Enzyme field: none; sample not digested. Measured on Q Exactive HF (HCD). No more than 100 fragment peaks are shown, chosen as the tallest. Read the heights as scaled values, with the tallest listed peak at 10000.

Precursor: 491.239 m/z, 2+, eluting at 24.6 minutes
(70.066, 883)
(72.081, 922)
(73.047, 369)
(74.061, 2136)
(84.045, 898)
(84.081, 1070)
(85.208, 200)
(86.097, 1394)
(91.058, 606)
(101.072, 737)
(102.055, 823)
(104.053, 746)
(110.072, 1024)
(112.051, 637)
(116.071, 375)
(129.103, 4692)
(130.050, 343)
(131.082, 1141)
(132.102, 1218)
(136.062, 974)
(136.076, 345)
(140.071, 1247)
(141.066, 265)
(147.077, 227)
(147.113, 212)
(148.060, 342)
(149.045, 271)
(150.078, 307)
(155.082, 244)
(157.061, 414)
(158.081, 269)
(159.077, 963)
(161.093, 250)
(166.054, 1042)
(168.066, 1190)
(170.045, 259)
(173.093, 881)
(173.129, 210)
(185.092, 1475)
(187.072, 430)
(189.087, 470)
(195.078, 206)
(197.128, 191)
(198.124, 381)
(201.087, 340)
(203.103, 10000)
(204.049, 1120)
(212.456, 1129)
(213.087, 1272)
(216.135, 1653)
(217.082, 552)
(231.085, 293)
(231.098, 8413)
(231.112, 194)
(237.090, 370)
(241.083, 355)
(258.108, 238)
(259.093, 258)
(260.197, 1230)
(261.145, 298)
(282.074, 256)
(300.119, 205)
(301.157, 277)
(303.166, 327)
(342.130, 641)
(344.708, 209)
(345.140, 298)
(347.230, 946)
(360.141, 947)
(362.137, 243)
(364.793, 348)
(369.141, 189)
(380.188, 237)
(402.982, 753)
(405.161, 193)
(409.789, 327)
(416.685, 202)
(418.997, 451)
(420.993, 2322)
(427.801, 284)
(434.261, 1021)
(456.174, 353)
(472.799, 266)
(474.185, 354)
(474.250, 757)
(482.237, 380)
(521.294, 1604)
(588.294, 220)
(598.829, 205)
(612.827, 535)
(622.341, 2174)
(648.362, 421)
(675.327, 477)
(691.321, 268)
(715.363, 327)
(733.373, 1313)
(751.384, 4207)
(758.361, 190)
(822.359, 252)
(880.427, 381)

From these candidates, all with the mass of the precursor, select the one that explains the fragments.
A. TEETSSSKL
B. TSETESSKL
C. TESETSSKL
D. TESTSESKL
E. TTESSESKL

Selected: A, TEETSSSKL. b and y ions matched to peaks: 10 for A, 6 for B, 7 for C, 6 for D and 5 for E.

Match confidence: very likely, 90%
Fragment assignments: y1 at 132.102, y2 at 260.197, y3 at 347.230, y4 at 434.261, y5 at 521.294, y6 at 622.341, y7 at 751.384, y8 at 880.427, b2 at 231.098, b3 at 360.141, y7-H2O at 733.373, b2-H2O at 213.087, b3-H2O at 342.130, b8-H2O++ at 416.685, a1 at 74.061, a2 at 203.103, precursor-H2O++ at 482.237, TS-CO internal at 161.093, TS internal at 189.087, SK-H2O internal at 198.124, SK internal at 216.135, EE-H2O internal at 241.083, EE internal at 259.093, SSK internal at 303.166, ETSS internal at 405.161, immonium E-H2O at 84.045, immonium K-NH3 at 84.081, immonium L/I at 86.097, immonium E at 102.055